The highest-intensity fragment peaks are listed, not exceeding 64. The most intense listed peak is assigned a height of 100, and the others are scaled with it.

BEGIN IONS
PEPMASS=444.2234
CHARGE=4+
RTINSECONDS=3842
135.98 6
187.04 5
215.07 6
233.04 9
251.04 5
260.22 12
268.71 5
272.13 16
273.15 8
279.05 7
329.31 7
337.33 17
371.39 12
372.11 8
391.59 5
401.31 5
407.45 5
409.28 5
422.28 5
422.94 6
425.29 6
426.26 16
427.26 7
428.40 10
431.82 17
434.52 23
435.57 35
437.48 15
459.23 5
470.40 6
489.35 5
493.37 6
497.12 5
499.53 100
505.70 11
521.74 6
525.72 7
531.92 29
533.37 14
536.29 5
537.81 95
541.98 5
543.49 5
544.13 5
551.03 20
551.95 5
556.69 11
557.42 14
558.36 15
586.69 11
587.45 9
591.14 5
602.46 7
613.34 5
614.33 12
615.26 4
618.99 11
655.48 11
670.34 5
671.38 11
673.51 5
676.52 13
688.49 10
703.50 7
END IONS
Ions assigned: {"y2": 260.22, "y4": 536.29, "y5": 673.51, "y5++": 337.33, "y8++": 558.36, "y9++": 586.69, "y10++": 655.48, "y10+++": 437.48, "y12+++": 499.53, "y13+++": 537.81, "b2": 279.05, "b12+++": 505.70}
Candidate peptides:
- YDSVHGQWKHFELK (near certain, 99%)
Modified residues: none; Molecular formula: C83H116N22O22; Theoretical neutral mass: 1772.8635 Da; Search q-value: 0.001; Order taken from the database: S3-V4, Q7-K9, F11-E12, L13-K14

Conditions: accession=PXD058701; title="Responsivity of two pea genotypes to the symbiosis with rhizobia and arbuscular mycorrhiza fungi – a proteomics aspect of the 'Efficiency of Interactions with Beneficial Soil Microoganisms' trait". The sample derives from Lathyrus oleraceus. Conditions of this sample: strain: k-3358 (low responsive); material: root; treatment: non-inoculated control; time: 4 weeks growth; medium: non-sterile soil. Cleaved with trypsin. Acquisition: CID on LTQ Orbitrap. Fragment masses are of low resolution, good to about 0.5 m/z.